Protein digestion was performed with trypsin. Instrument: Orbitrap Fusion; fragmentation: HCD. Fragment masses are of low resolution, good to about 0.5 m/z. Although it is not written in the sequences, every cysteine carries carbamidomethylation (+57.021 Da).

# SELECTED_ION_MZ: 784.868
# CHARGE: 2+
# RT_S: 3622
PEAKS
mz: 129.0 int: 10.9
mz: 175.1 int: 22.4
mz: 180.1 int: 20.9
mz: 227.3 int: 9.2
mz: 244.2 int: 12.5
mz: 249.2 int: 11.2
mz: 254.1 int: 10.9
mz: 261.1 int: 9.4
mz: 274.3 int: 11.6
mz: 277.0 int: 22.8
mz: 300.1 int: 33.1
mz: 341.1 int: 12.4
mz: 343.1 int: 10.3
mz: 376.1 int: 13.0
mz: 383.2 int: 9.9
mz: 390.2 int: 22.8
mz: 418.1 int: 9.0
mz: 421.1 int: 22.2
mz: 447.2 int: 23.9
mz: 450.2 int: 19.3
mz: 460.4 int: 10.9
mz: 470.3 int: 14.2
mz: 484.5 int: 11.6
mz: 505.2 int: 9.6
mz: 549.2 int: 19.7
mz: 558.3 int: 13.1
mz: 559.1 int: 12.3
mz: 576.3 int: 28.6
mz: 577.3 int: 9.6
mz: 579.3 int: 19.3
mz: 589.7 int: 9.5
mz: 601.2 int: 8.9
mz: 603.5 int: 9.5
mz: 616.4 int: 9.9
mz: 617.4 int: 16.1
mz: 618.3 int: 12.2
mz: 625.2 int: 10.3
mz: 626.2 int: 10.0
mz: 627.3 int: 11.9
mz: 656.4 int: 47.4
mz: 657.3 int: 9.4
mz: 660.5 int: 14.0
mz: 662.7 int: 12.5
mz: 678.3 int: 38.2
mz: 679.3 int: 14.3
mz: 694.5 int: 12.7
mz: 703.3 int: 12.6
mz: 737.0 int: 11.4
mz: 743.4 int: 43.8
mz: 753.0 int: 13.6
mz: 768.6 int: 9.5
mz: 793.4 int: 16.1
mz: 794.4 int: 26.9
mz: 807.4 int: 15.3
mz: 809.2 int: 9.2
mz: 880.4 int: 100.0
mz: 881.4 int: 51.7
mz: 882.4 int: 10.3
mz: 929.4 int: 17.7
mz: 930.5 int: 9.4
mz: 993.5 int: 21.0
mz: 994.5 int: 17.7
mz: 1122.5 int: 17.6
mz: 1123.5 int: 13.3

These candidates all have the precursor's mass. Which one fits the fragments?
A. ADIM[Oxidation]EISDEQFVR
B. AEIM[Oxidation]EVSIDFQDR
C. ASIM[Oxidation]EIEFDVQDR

A
Per candidate, the matched b and y ions number 12 for A, 4 for B and 4 for C.

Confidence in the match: secure, 99%
Fragment matches: 175.1: y1 | 274.3: y2 | 300.1: b3 | 421.1: y3 | 447.2: b4 | 549.2: y4 | 576.3: b5 | 577.3: b5 isotope | 678.3: y5 | 679.3: y5 isotope | 793.4: y6 | 880.4: y7 | 881.4: y7 isotope | 993.5: y8 | 1122.5: y9 | 1123.5: y9 isotope